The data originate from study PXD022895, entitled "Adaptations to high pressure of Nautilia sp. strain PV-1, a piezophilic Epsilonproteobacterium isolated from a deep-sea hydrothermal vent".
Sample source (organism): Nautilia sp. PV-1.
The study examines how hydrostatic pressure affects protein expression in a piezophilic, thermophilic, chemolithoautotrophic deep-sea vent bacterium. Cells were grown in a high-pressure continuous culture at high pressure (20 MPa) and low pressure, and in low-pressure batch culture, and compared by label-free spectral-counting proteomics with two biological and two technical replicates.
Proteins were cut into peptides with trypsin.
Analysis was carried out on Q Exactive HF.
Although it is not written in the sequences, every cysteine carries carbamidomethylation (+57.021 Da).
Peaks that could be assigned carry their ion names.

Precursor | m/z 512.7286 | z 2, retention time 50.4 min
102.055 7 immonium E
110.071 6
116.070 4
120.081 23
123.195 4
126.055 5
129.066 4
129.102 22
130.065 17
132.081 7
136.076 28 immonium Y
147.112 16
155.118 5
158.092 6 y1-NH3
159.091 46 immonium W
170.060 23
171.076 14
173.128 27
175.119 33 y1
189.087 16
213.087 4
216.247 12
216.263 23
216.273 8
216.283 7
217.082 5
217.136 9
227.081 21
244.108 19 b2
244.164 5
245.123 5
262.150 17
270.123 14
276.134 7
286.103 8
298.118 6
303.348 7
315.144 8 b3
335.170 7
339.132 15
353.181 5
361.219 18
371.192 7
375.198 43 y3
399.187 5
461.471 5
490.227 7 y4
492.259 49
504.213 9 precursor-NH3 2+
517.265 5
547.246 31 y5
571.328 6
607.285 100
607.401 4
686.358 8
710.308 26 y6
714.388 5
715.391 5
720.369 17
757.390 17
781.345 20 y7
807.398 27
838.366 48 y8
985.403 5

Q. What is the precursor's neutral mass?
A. 1023.443 Da [(m/z − 1.00728) × 2].

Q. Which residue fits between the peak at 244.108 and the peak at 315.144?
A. A gap of 71.036 fits alanine (A), residue mass 71.037.

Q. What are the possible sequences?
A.
  WGAYGN[Deamidated]AER (confidence 99%)

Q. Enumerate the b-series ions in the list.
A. b2 and b3.

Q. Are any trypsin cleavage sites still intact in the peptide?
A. Count: 0.

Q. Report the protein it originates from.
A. Periplasmic nitrate reductase (napA, B9L8L4, Nautilia profundicola), residues 581 to 589.